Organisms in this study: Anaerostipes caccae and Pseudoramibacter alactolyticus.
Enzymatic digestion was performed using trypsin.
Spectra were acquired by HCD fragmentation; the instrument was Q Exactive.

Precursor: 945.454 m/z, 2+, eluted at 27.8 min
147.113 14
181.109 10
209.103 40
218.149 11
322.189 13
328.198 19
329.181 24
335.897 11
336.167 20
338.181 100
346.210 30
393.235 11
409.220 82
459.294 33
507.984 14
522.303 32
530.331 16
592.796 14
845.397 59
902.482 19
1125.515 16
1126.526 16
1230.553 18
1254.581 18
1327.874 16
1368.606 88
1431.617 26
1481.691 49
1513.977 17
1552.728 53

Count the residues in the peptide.
The peptide has 17 residues.

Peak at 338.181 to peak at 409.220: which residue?
For a gap of 71.039, the match is alanine (A), with residue mass 71.037.

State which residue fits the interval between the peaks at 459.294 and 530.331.
The residue mass of alanine (A) is 71.037, which matches the gap of 71.037.

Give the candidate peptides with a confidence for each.
TVHAINEEDGYMALQAK (0.99)

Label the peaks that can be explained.
147.113 is y1, 181.109 is internal-HA-CO, 209.103 is internal-HA, 218.149 is y2, 322.189 is internal-HAI, 328.198 is y3-H2O, 329.181 is y3-NH3, 338.181 is b3, 346.210 is y3, 409.220 is b4, 459.294 is y4, 522.303 is b5, 530.331 is y5, 845.397 is y15++, 1125.515 is y10, 1126.526 is y10 isotope, 1368.606 is y12, 1431.617 is b13, 1481.691 is y13, 1552.728 is y14

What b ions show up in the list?
b3, b4, b5 and b13.

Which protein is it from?
Pyridine nucleotide-disulfide oxidoreductase (HMP0721_2297, E6MJW2, Pseudoramibacter alactolyticus), residues 95 to 111.

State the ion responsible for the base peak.
m/z 338.181 corresponds to b3, i.e. the first 3 residues (TVH), charge 1+.